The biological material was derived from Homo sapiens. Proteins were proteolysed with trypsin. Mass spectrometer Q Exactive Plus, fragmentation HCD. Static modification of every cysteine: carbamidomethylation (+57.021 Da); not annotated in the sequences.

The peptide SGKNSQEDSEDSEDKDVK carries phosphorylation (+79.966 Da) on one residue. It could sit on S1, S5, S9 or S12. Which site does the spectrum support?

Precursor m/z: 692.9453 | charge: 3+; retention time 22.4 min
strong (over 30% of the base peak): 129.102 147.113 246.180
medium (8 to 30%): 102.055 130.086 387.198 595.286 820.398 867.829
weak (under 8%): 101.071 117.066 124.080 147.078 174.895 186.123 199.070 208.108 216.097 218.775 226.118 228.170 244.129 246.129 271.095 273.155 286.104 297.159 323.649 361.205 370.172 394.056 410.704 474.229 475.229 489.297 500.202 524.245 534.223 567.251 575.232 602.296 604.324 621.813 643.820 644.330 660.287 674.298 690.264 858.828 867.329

The fragment evidence, y7(2+) at 410.704 and y7 at 820.398, agrees with S9 but not with S12. The assignment to S9 agrees with b5 at 474.229 and b6 at 602.296, while the assignment to S5 does not. S9 accounts for b3 at 273.155, b4 at 387.198 and b6 at 602.296, which S1 cannot do. Position of the modification: S9. Written out: SGKNSQEDS[+79.9663]EDSEDKDVK.

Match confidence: almost certain, 98%
Ion assignments: 147.11 -> y1, 246.18 -> y2, 361.21 -> y3, 489.30 -> y4, 604.32 -> y5, 820.40 -> y7, 410.70 -> y7(2+), 273.16 -> b3, 387.20 -> b4, 474.23 -> b5, 602.30 -> b6, 858.83 -> b15(2+), 129.10 -> y1-H2O, 130.09 -> y1-NH3, 228.17 -> y2-H2O, 567.25 -> y10-H3PO4(2+), 370.17 -> b4-NH3, 867.33 -> b16-H3PO4(2+), 117.07 -> a2, 660.29 -> p-H3PO4(3+), 186.12 -> internal GK, 216.10 -> internal SQ, 244.13 -> internal DK, 101.07 -> imm(Q), 102.06 -> imm(E)